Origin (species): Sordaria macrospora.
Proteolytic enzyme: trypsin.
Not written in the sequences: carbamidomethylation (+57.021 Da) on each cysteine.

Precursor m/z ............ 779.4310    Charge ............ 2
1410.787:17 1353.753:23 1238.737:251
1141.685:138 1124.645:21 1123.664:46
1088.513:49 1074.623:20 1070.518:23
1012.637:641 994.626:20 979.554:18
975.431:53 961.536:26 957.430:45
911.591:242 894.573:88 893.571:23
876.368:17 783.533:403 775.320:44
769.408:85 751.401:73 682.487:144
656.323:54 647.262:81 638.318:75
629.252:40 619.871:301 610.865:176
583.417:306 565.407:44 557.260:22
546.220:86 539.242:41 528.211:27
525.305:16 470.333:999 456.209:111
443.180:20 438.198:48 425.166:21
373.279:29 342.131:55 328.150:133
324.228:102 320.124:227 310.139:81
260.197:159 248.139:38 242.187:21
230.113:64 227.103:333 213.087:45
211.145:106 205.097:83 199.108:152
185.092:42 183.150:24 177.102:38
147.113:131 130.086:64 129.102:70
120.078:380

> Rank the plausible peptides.
FGDPETQTVLPLLK
Estimated probability: 99%
Next best: none close

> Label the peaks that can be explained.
[(120.078, "immonium F"), (129.102, "y1-H2O"), (130.086, "y1-NH3"), (147.113, "y1"), (177.102, "a2"), (183.150, "internal-LP-CO"), (185.092, "internal-DP-CO"), (199.108, "internal-PE-CO"), (205.097, "b2"), (211.145, "internal-LP"), (213.087, "internal-DP"), (227.103, "internal-PE"), (230.113, "internal-TQ"), (242.187, "y2-H2O"), (260.197, "y2"), (310.139, "internal-PET-H2O"), (320.124, "b3"), (324.228, "internal-LPL"), (328.150, "internal-PET"), (342.131, "internal-DPE"), (373.279, "y3"), (443.180, "internal-DPET"), (456.209, "internal-PETQ"), (470.333, "y4"), (528.211, "b5-H2O"), (546.220, "b5"), (557.260, "internal-PETQT"), (583.417, "y5"), (610.865, "y11-H2O²⁺"), (619.871, "y11²⁺"), (629.252, "b6-H2O"), (647.262, "b6"), (656.323, "internal-PETQTV"), (682.487, "y6"), (775.320, "b7"), (783.533, "y7"), (876.368, "b8"), (893.571, "y8-H2O"), (894.573, "y8-NH3"), (911.591, "y8"), (957.430, "b9-H2O"), (975.431, "b9"), (994.626, "y9-H2O"), (1012.637, "y9"), (1070.518, "b10-H2O"), (1088.513, "b10"), (1123.664, "y10-H2O"), (1124.645, "y10-NH3"), (1141.685, "y10"), (1238.737, "y11"), (1353.753, "y12"), (1410.787, "y13")]